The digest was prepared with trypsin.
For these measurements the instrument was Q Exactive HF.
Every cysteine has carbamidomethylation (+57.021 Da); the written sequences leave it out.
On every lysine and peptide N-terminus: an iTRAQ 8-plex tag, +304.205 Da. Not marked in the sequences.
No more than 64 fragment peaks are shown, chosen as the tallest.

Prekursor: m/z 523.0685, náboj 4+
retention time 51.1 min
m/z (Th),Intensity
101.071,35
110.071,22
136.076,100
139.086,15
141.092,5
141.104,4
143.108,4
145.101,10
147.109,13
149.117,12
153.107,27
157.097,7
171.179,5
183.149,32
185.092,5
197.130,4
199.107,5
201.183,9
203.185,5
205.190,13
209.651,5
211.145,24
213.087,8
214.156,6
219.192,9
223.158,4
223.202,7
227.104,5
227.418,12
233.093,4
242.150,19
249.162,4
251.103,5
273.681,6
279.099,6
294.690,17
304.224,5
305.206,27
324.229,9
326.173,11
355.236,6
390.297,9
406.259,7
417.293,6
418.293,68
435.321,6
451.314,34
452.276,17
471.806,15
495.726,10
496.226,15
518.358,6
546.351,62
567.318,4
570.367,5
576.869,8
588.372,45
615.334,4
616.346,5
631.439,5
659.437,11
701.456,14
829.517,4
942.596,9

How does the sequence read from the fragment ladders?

The precursor at m/z 523.0685, charge 4+, has a neutral mass of 2088.245 Da.

y series | from C-terminus | start H2O + H+ (19.018):
y1 451.314: +432.296 = K(+304.21)
y2 588.372: +137.058 = H
y3 701.456: +113.084 = L/I
y4 829.517: +128.061 = Q
y5 942.596: +113.079 = L/I
Gap from the last y ion to MH+: 1146.66 = unidentified residues

b ladder as read from the N-terminus, with a proton (1.007) as the base:
b1 418.293: +417.286 = L/I with the terminal +304.21
b2 546.351: +128.058 = Q
b3 659.437: +113.086 = L/I

Between the cleavages of b 659.437 and y 942.596, by the precursor mass: 488.23 = unidentified residues

Reading, N- to C-terminus: LQL{488.23}LQLHK (unresolved stretches are given as masses). Mass does not tell L from I, so L stands for either.

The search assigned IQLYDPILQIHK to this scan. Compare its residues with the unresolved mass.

488.23 = YDPI (calculated 488.227)
Calculated mass 2088.256 Da; observed 2088.245 Da.

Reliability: secure, 99%
Interpreted peaks:
mz,ion
136.08,imm. Y
418.29,b1
546.35,b2
588.37,y2
101.07,imm. Q
451.31,y1
183.15,internal-PI-CO
211.15,internal-PI
110.07,imm. H
242.15,internal-QL
294.69,y2^2+
471.81,y5^2+
701.46,y3
659.44,b3
942.60,y5
390.30,a1
213.09,internal-DP
576.87,y7^2+
518.36,a2
631.44,a3
185.09,internal-DP-CO
829.52,y4